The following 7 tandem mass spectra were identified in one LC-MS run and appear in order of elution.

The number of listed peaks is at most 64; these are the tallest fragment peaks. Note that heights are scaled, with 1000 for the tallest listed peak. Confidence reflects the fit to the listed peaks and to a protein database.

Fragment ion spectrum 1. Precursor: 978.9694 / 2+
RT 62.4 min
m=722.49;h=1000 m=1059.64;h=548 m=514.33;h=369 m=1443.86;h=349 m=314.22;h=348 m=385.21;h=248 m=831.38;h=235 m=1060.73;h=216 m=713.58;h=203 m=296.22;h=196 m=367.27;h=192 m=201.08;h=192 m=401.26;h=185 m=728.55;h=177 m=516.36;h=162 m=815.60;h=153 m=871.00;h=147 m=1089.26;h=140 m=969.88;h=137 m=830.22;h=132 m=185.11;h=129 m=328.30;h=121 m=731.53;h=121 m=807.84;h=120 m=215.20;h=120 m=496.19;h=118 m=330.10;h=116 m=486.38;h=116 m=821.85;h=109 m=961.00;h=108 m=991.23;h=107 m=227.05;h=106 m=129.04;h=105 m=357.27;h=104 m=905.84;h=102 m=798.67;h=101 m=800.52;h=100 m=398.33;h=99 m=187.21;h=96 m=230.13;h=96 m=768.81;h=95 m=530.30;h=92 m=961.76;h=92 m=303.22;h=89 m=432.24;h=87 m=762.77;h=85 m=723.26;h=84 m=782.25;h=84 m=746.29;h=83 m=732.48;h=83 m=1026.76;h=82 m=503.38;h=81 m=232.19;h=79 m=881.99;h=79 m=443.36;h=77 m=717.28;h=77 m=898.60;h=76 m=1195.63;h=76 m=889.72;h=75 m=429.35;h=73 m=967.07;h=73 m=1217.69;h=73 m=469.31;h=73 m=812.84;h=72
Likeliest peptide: EALAEPEGTPFSPDAAAAGR
ID confidence: 99%
Also possible: -
Elemental formula: C84H129N23O31 | Cleavages seen: 11 of 19 | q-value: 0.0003 | Source protein: Aminopeptidase N (pepN, A0AAX3WIH5) | Neutral mass: 1955.924 Da
Interpreted peaks:
m=722.49;h=1000 [y15²⁺ or b7-H2O] m=1059.64;h=548 [y11] m=514.33;h=369 [b5] m=1443.86;h=349 [y15] m=314.22;h=348 [b3] m=385.21;h=248 [b4] m=831.38;h=235 [?] m=1060.73;h=216 [y11 M+1] m=713.58;h=203 [?] m=296.22;h=196 [b3-H2O] m=367.27;h=192 [b4-H2O] m=201.08;h=192 [b2] m=401.26;h=185 [?] m=728.55;h=177 [y8] m=516.36;h=162 [y6] m=815.60;h=153 [y9] m=871.00;h=147 [?] m=1089.26;h=140 [?] m=969.88;h=137 [parent-H2O²⁺] m=830.22;h=132 [?] m=185.11;h=129 [?] m=328.30;h=121 [?] m=731.53;h=121 [?] m=807.84;h=120 [?] m=215.20;h=120 [y2-NH3] m=496.19;h=118 [b5-H2O] m=330.10;h=116 [?] m=486.38;h=116 [a5] m=821.85;h=109 [?] m=961.00;h=108 [?] m=991.23;h=107 [?] m=227.05;h=106 [?] m=129.04;h=105 [?] m=357.27;h=104 [a4 or y4-NH3] m=905.84;h=102 [?] m=798.67;h=101 [?] m=800.52;h=100 [?] m=398.33;h=99 [?] m=187.21;h=96 [?] m=230.13;h=96 [?] m=768.81;h=95 [?] m=530.30;h=92 [y11²⁺] m=961.76;h=92 [?] m=303.22;h=89 [y3] m=432.24;h=87 [?] m=762.77;h=85 [?] m=723.26;h=84 [?] m=782.25;h=84 [?] m=746.29;h=83 [?] m=732.48;h=83 [?] m=1026.76;h=82 [?] m=503.38;h=81 [?] m=232.19;h=79 [y2] m=881.99;h=79 [?] m=443.36;h=77 [?] m=717.28;h=77 [?] m=898.60;h=76 [b9] m=1195.63;h=76 [?] m=889.72;h=75 [?] m=429.35;h=73 [?] m=967.07;h=73 [?] m=1217.69;h=73 [y13] m=469.31;h=73 [?] m=812.84;h=72 [?]

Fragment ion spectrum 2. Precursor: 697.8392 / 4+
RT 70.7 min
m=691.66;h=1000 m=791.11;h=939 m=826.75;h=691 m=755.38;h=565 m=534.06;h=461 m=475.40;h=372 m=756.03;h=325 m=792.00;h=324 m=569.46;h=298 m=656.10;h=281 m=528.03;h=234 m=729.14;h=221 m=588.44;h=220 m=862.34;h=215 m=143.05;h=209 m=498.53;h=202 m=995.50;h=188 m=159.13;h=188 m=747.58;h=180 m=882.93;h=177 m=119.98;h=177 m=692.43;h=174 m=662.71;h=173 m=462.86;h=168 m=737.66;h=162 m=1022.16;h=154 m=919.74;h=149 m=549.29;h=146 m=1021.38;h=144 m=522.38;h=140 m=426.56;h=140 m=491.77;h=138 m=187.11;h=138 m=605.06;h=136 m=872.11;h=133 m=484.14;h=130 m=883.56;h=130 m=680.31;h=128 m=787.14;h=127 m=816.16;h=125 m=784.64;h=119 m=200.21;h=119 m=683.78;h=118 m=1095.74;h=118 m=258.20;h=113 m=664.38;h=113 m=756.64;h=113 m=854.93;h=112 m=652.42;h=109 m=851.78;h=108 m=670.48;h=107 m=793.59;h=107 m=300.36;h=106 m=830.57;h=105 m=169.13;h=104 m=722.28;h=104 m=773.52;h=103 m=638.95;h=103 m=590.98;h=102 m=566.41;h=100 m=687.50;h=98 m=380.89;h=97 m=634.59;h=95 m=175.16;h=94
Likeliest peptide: AAAILHGLGFDAAAQGRPC[Carbamidomethyl]SDFSGGWR
ID confidence: 99%
Also possible: -
Elemental formula: C122H182N38O36S | Cleavages seen: 11 of 26 | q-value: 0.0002 | Neutral mass: 2787.328 Da
Interpreted peaks:
m=691.66;h=1000 [y12²⁺] m=791.11;h=939 [y14²⁺] m=826.75;h=691 [y15²⁺] m=755.38;h=565 [y13²⁺] m=534.06;h=461 [b11²⁺] m=475.40;h=372 [y4] m=756.03;h=325 [?] m=792.00;h=324 [?] m=569.46;h=298 [?] m=656.10;h=281 [?] m=528.03;h=234 [?] m=729.14;h=221 [?] m=588.44;h=220 [?] m=862.34;h=215 [y16²⁺] m=143.05;h=209 [b2] m=498.53;h=202 [?] m=995.50;h=188 [?] m=159.13;h=188 [imm W] m=747.58;h=180 [b8] m=882.93;h=177 [?] m=119.98;h=177 [imm F] m=692.43;h=174 [?] m=662.71;h=173 [?] m=462.86;h=168 [?] m=737.66;h=162 [?] m=1022.16;h=154 [?] m=919.74;h=149 [y17²⁺] m=549.29;h=146 [?] m=1021.38;h=144 [?] m=522.38;h=140 [?] m=426.56;h=140 [?] m=491.77;h=138 [?] m=187.11;h=138 [?] m=605.06;h=136 [b13²⁺] m=872.11;h=133 [?] m=484.14;h=130 [?] m=883.56;h=130 [?] m=680.31;h=128 [?] m=787.14;h=127 [?] m=816.16;h=125 [?] m=784.64;h=119 [?] m=200.21;h=119 [?] m=683.78;h=118 [?] m=1095.74;h=118 [?] m=258.20;h=113 [?] m=664.38;h=113 [?] m=756.64;h=113 [?] m=854.93;h=112 [?] m=652.42;h=109 [?] m=851.78;h=108 [?] m=670.48;h=107 [?] m=793.59;h=107 [?] m=300.36;h=106 [?] m=830.57;h=105 [?] m=169.13;h=104 [?] m=722.28;h=104 [?] m=773.52;h=103 [?] m=638.95;h=103 [?] m=590.98;h=102 [?] m=566.41;h=100 [?] m=687.50;h=98 [?] m=380.89;h=97 [?] m=634.59;h=95 [b7] m=175.16;h=94 [y1]

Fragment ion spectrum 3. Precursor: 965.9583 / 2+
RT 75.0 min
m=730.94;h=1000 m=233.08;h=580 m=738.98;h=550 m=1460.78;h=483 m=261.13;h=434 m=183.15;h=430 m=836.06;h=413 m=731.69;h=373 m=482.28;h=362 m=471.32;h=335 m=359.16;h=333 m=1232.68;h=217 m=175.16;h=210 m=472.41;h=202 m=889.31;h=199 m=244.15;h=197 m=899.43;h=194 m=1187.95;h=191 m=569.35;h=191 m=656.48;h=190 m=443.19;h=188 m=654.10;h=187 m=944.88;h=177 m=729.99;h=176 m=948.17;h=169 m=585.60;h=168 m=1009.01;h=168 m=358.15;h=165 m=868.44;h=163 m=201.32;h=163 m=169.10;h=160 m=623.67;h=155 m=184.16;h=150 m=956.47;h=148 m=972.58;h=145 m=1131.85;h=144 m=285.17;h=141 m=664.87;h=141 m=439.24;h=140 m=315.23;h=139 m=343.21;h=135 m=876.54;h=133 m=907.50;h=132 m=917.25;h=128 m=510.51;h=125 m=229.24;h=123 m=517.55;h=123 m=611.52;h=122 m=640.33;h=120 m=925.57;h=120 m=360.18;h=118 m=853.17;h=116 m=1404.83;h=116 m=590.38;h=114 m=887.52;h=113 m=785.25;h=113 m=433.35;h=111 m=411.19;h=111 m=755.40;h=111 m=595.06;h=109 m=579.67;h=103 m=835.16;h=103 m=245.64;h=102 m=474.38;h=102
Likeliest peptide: M[Oxidation]IPIPMTGEGPDMAAVER
ID confidence: 90%
Also possible: -
Elemental formula: C81H135N21O27S3 | Cleavages seen: 6 of 17 | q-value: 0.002 | Neutral mass: 1929.902 Da
Interpreted peaks:
m=730.94;h=1000 [y14²⁺] m=233.08;h=580 [a2] m=738.98;h=550 [?] m=1460.78;h=483 [y14] m=261.13;h=434 [b2] m=183.15;h=430 [?] m=836.06;h=413 [y16²⁺] m=731.69;h=373 [?] m=482.28;h=362 [?] m=471.32;h=335 [b4] m=359.16;h=333 [?] m=1232.68;h=217 [y12] m=175.16;h=210 [y1] m=472.41;h=202 [?] m=889.31;h=199 [?] m=244.15;h=197 [?] m=899.43;h=194 [?] m=1187.95;h=191 [?] m=569.35;h=191 [?] m=656.48;h=190 [?] m=443.19;h=188 [?] m=654.10;h=187 [?] m=944.88;h=177 [?] m=729.99;h=176 [?] m=948.17;h=169 [?] m=585.60;h=168 [?] m=1009.01;h=168 [?] m=358.15;h=165 [b3] m=868.44;h=163 [?] m=201.32;h=163 [?] m=169.10;h=160 [?] m=623.67;h=155 [?] m=184.16;h=150 [?] m=956.47;h=148 [?] m=972.58;h=145 [?] m=1131.85;h=144 [?] m=285.17;h=141 [?] m=664.87;h=141 [?] m=439.24;h=140 [?] m=315.23;h=139 [?] m=343.21;h=135 [?] m=876.54;h=133 [?] m=907.50;h=132 [?] m=917.25;h=128 [?] m=510.51;h=125 [?] m=229.24;h=123 [?] m=517.55;h=123 [?] m=611.52;h=122 [?] m=640.33;h=120 [?] m=925.57;h=120 [?] m=360.18;h=118 [?] m=853.17;h=116 [?] m=1404.83;h=116 [?] m=590.38;h=114 [?] m=887.52;h=113 [?] m=785.25;h=113 [?] m=433.35;h=111 [?] m=411.19;h=111 [?] m=755.40;h=111 [?] m=595.06;h=109 [?] m=579.67;h=103 [?] m=835.16;h=103 [?] m=245.64;h=102 [?] m=474.38;h=102 [y4]

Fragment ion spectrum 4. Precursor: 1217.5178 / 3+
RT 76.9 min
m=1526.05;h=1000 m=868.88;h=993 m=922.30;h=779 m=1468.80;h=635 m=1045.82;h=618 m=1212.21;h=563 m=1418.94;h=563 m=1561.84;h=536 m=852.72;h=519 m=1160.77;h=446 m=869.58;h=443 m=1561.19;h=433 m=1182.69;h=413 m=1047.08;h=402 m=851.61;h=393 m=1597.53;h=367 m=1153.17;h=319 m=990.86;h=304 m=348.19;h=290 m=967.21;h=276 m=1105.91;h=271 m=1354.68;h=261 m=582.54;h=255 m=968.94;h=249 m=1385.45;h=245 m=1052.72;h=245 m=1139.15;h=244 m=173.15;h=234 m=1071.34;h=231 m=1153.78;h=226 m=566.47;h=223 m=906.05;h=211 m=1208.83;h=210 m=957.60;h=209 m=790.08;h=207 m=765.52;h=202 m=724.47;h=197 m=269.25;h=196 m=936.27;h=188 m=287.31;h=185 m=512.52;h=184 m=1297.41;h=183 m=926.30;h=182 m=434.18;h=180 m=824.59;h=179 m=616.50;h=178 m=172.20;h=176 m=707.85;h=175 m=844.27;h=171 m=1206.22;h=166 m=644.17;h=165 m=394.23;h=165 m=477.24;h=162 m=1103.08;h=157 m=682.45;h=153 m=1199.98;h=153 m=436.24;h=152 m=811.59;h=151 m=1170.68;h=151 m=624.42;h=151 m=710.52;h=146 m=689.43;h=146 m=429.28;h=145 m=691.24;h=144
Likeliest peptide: TANGDAADVENC[Carbamidomethyl]EVDERFVC[Carbamidomethyl]SEGADDNQFFLR
ID confidence: 90%
Also possible: -
Elemental formula: C150H224N44O59S2 | Cleavages seen: 14 of 31 | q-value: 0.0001 | Neutral mass: 3649.532 Da
Interpreted peaks:
m=1526.05;h=1000 [y25²⁺] m=868.88;h=993 [?] m=922.30;h=779 [?] m=1468.80;h=635 [?] m=1045.82;h=618 [y17²⁺] m=1212.21;h=563 [?] m=1418.94;h=563 [y23²⁺] m=1561.84;h=536 [?] m=852.72;h=519 [?] m=1160.77;h=446 [?] m=869.58;h=443 [?] m=1561.19;h=433 [y26²⁺] m=1182.69;h=413 [y10] m=1047.08;h=402 [b19²⁺] m=851.61;h=393 [?] m=1597.53;h=367 [?] m=1153.17;h=319 [?] m=990.86;h=304 [?] m=348.19;h=290 [?] m=967.21;h=276 [?] m=1105.91;h=271 [?] m=1354.68;h=261 [?] m=582.54;h=255 [y4] m=968.94;h=249 [?] m=1385.45;h=245 [?] m=1052.72;h=245 [?] m=1139.15;h=244 [?] m=173.15;h=234 [b2] m=1071.34;h=231 [?] m=1153.78;h=226 [?] m=566.47;h=223 [?] m=906.05;h=211 [?] m=1208.83;h=210 [?] m=957.60;h=209 [?] m=790.08;h=207 [?] m=765.52;h=202 [?] m=724.47;h=197 [?] m=269.25;h=196 [b3-H2O] m=936.27;h=188 [?] m=287.31;h=185 [b3] m=512.52;h=184 [?] m=1297.41;h=183 [y21²⁺] m=926.30;h=182 [?] m=434.18;h=180 [?] m=824.59;h=179 [y6] m=616.50;h=178 [?] m=172.20;h=176 [?] m=707.85;h=175 [?] m=844.27;h=171 [?] m=1206.22;h=166 [?] m=644.17;h=165 [?] m=394.23;h=165 [?] m=477.24;h=162 [?] m=1103.08;h=157 [y18²⁺] m=682.45;h=153 [?] m=1199.98;h=153 [?] m=436.24;h=152 [?] m=811.59;h=151 [?] m=1170.68;h=151 [b21²⁺] m=624.42;h=151 [?] m=710.52;h=146 [y5] m=689.43;h=146 [?] m=429.28;h=145 [?] m=691.24;h=144 [?]

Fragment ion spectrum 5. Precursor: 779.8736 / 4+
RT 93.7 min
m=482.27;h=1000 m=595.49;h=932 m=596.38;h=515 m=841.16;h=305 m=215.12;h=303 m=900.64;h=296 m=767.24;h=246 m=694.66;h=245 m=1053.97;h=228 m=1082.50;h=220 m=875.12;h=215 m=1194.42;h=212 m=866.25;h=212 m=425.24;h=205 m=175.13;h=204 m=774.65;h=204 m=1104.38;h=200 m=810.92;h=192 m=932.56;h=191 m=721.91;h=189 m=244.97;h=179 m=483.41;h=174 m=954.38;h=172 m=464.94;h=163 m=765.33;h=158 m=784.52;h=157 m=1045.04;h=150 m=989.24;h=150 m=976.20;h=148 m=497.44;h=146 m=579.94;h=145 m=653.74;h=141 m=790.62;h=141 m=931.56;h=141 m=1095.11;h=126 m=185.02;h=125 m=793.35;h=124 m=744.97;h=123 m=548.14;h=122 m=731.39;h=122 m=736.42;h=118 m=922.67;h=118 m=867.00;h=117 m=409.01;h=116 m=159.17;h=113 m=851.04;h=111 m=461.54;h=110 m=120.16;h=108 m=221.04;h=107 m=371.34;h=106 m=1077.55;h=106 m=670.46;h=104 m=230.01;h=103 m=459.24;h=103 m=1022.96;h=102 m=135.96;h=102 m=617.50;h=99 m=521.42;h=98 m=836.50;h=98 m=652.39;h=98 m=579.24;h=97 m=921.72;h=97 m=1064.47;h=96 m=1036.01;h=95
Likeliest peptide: EIDEFDDEHAIHLLALDETESVIGYSR
ID confidence: 90%
Also possible: -
Elemental formula: C136H206N34O50 | Cleavages seen: 8 of 26 | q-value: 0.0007 | Neutral mass: 3115.465 Da
Interpreted peaks:
m=482.27;h=1000 [y4] m=595.49;h=932 [y5] m=596.38;h=515 [?] m=841.16;h=305 [?] m=215.12;h=303 [a2] m=900.64;h=296 [?] m=767.24;h=246 [?] m=694.66;h=245 [?] m=1053.97;h=228 [?] m=1082.50;h=220 [?] m=875.12;h=215 [b15²⁺] m=1194.42;h=212 [?] m=866.25;h=212 [?] m=425.24;h=205 [y3] m=175.13;h=204 [y1] m=774.65;h=204 [?] m=1104.38;h=200 [b19²⁺] m=810.92;h=192 [?] m=932.56;h=191 [?] m=721.91;h=189 [?] m=244.97;h=179 [?] m=483.41;h=174 [y4 M+1] m=954.38;h=172 [?] m=464.94;h=163 [?] m=765.33;h=158 [?] m=784.52;h=157 [?] m=1045.04;h=150 [?] m=989.24;h=150 [b17²⁺] m=976.20;h=148 [?] m=497.44;h=146 [?] m=579.94;h=145 [?] m=653.74;h=141 [?] m=790.62;h=141 [?] m=931.56;h=141 [b16²⁺] m=1095.11;h=126 [b19-H2O²⁺] m=185.02;h=125 [?] m=793.35;h=124 [?] m=744.97;h=123 [?] m=548.14;h=122 [?] m=731.39;h=122 [?] m=736.42;h=118 [?] m=922.67;h=118 [b16-H2O²⁺] m=867.00;h=117 [?] m=409.01;h=116 [?] m=159.17;h=113 [?] m=851.04;h=111 [?] m=461.54;h=110 [?] m=120.16;h=108 [imm F] m=221.04;h=107 [?] m=371.34;h=106 [?] m=1077.55;h=106 [?] m=670.46;h=104 [?] m=230.01;h=103 [?] m=459.24;h=103 [a4] m=1022.96;h=102 [?] m=135.96;h=102 [imm Y] m=617.50;h=99 [?] m=521.42;h=98 [?] m=836.50;h=98 [?] m=652.39;h=98 [?] m=579.24;h=97 [?] m=921.72;h=97 [?] m=1064.47;h=96 [?] m=1036.01;h=95 [?]

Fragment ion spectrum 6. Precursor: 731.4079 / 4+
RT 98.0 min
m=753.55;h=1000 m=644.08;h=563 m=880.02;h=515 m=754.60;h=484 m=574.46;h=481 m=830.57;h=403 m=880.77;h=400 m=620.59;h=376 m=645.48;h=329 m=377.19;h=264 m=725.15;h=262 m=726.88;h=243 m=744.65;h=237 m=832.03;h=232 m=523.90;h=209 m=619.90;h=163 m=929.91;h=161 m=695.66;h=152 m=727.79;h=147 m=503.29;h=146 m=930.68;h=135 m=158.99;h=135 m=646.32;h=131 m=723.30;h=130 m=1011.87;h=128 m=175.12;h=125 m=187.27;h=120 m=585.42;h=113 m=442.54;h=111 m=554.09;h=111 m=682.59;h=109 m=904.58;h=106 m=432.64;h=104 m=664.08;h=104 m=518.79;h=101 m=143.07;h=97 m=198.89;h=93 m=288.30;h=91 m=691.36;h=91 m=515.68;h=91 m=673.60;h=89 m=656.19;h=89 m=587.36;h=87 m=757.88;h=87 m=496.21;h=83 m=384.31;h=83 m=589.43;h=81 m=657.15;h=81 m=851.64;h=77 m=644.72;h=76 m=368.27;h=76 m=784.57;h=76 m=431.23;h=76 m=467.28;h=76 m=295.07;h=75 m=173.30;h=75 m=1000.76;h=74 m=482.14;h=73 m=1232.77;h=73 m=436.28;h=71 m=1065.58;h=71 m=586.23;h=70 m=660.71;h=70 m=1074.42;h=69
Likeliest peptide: RFDTLLDALADKQGDVVAAAVPLTPGLR
ID confidence: 99%
Also possible: -
Elemental formula: C130H216N36O40 | Cleavages seen: 13 of 27 | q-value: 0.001 | Neutral mass: 2921.602 Da
Interpreted peaks:
m=753.55;h=1000 [y7] m=644.08;h=563 [b18³⁺] m=880.02;h=515 [b16²⁺] m=754.60;h=484 [y7 M+1] m=574.46;h=481 [?] m=830.57;h=403 [b15²⁺] m=880.77;h=400 [?] m=620.59;h=376 [?] m=645.48;h=329 [?] m=377.19;h=264 [y7²⁺] m=725.15;h=262 [?] m=726.88;h=243 [?] m=744.65;h=237 [b13²⁺] m=832.03;h=232 [?] m=523.90;h=209 [?] m=619.90;h=163 [?] m=929.91;h=161 [b17²⁺] m=695.66;h=152 [?] m=727.79;h=147 [?] m=503.29;h=146 [b4-NH3] m=930.68;h=135 [?] m=158.99;h=135 [?] m=646.32;h=131 [?] m=723.30;h=130 [?] m=1011.87;h=128 [?] m=175.12;h=125 [y1] m=187.27;h=120 [?] m=585.42;h=113 [?] m=442.54;h=111 [?] m=554.09;h=111 [b15³⁺] m=682.59;h=109 [?] m=904.58;h=106 [?] m=432.64;h=104 [?] m=664.08;h=104 [?] m=518.79;h=101 [?] m=143.07;h=97 [?] m=198.89;h=93 [?] m=288.30;h=91 [y2] m=691.36;h=91 [b20³⁺] m=515.68;h=91 [?] m=673.60;h=89 [?] m=656.19;h=89 [y6] m=587.36;h=87 [b16³⁺] m=757.88;h=87 [?] m=496.21;h=83 [?] m=384.31;h=83 [?] m=589.43;h=81 [?] m=657.15;h=81 [?] m=851.64;h=77 [?] m=644.72;h=76 [?] m=368.27;h=76 [?] m=784.57;h=76 [?] m=431.23;h=76 [b7²⁺] m=467.28;h=76 [?] m=295.07;h=75 [?] m=173.30;h=75 [y3²⁺] m=1000.76;h=74 [b19²⁺] m=482.14;h=73 [?] m=1232.77;h=73 [?] m=436.28;h=71 [?] m=1065.58;h=71 [y11] m=586.23;h=70 [?] m=660.71;h=70 [?] m=1074.42;h=69 [?]

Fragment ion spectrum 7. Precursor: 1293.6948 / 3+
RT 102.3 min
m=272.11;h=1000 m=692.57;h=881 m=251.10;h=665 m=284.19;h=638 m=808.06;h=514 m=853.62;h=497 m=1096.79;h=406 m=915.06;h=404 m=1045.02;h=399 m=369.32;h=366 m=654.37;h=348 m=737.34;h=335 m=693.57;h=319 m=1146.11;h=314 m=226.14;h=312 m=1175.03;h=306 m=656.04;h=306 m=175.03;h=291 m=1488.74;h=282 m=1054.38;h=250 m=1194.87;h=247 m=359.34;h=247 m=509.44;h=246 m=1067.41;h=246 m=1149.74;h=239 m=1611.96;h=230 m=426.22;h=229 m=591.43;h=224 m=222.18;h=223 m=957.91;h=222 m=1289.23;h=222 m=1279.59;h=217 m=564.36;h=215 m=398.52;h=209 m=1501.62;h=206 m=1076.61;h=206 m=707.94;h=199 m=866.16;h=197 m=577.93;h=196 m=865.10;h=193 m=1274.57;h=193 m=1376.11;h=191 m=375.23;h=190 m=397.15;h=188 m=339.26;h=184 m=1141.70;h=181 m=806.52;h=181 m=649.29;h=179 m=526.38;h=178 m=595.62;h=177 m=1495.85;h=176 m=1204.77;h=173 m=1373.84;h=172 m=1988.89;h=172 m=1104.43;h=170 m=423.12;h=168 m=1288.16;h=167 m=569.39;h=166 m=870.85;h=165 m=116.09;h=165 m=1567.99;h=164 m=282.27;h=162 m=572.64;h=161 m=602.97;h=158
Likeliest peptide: SFADLGLSDKVLQAVTTAGYTEPTPIQAQAIPHVLAR
ID confidence: 90%
Also possible: -
Elemental formula: C174H280N46O54 | Cleavages seen: 9 of 36 | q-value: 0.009 | Neutral mass: 3878.063 Da
Interpreted peaks:
m=272.11;h=1000 [?] m=692.57;h=881 [y6] m=251.10;h=665 [?] m=284.19;h=638 [?] m=808.06;h=514 [?] m=853.62;h=497 [?] m=1096.79;h=406 [?] m=915.06;h=404 [?] m=1045.02;h=399 [?] m=369.32;h=366 [?] m=654.37;h=348 [?] m=737.34;h=335 [?] m=693.57;h=319 [y6 M+1] m=1146.11;h=314 [?] m=226.14;h=312 [?] m=1175.03;h=306 [?] m=656.04;h=306 [?] m=175.03;h=291 [y1] m=1488.74;h=282 [?] m=1054.38;h=250 [?] m=1194.87;h=247 [?] m=359.34;h=247 [y3] m=509.44;h=246 [?] m=1067.41;h=246 [y20²⁺] m=1149.74;h=239 [?] m=1611.96;h=230 [y15] m=426.22;h=229 [?] m=591.43;h=224 [b6] m=222.18;h=223 [?] m=957.91;h=222 [?] m=1289.23;h=222 [?] m=1279.59;h=217 [?] m=564.36;h=215 [?] m=398.52;h=209 [?] m=1501.62;h=206 [?] m=1076.61;h=206 [?] m=707.94;h=199 [?] m=866.16;h=197 [?] m=577.93;h=196 [?] m=865.10;h=193 [?] m=1274.57;h=193 [?] m=1376.11;h=191 [?] m=375.23;h=190 [?] m=397.15;h=188 [?] m=339.26;h=184 [?] m=1141.70;h=181 [b33³⁺] m=806.52;h=181 [y15²⁺ or y23-H2O³⁺] m=649.29;h=179 [?] m=526.38;h=178 [?] m=595.62;h=177 [y5] m=1495.85;h=176 [?] m=1204.77;h=173 [?] m=1373.84;h=172 [y26²⁺] m=1988.89;h=172 [?] m=1104.43;h=170 [?] m=423.12;h=168 [?] m=1288.16;h=167 [parent-H2O³⁺] m=569.39;h=166 [?] m=870.85;h=165 [?] m=116.09;h=165 [?] m=1567.99;h=164 [?] m=282.27;h=162 [?] m=572.64;h=161 [?] m=602.97;h=158 [?]

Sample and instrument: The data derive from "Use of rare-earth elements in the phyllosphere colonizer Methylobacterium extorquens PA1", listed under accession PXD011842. The biological material was derived from Methylorubrum extorquens PA1. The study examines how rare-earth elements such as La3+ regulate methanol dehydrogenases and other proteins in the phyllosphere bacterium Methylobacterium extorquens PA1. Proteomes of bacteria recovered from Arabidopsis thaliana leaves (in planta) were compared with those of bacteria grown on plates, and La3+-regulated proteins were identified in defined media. Cells lysed in 8 M urea by sonication, reduced with TCEP, alkylated with iodoacetamide, trypsin-digested, C18-desalted; nanoLC on a 50 cm EASY-Spray C18 column, Orbitrap Fusion DDA top-speed with HCD and ion-trap MS2. Sample details: strain: PA1; material: bacterial cells. Cleaved with trypsin. Instrument and fragmentation method: Orbitrap Fusion, HCD. Fragment tolerance: 0.5 m/z.